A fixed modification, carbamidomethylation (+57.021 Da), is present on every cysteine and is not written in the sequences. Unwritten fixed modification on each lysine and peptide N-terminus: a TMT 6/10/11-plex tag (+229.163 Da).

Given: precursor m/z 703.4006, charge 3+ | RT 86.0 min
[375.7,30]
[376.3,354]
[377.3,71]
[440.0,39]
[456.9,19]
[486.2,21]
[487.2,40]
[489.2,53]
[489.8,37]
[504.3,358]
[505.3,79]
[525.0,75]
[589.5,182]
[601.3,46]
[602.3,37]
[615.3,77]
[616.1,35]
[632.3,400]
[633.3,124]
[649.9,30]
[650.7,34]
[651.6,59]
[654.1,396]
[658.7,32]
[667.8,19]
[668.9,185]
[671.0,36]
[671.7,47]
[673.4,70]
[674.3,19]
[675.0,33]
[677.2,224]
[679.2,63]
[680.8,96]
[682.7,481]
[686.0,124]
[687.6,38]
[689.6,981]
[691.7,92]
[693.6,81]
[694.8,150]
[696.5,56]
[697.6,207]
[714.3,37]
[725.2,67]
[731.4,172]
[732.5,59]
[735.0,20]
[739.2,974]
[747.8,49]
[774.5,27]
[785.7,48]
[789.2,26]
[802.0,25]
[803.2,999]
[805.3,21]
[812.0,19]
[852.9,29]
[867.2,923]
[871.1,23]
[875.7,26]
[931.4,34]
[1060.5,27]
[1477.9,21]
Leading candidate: LQHAAQVAEEAVQQK
Reliability: confident
PTMs: only the fixed ones | Calculated monoisotopic mass: 2107.1791 Da | Bond coverage: 10 of 14 | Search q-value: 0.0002 | Neutral mass: 2107.180 Da | Residues the ladder does not order: L1-A4, Q6-V7
Labelled peaks:
375.7	b5++
376.3	y1
377.3	y1 M+1
486.2	y2-H2O
489.2	b7++
504.3	y2
505.3	y2 M+1
525.0	b8++
589.5	b9++ or y14+++
632.3	y3
633.3	y3 M+1
654.1	b10++
679.2	b4
680.8	b11-NH3++ or b11-H2O++
689.6	b11++
697.6	precursor-H2O+++
714.3	y4-NH3
731.4	y4
739.2	b12++
803.2	b13++
867.2	b14++
931.4	y6
1060.5	y7

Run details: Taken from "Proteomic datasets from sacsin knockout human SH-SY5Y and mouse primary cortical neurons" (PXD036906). The sample comes from Mus musculus. Digest: trypsin. The method of fragmentation was CID. Expect fragment mass errors of up to 0.5 m/z.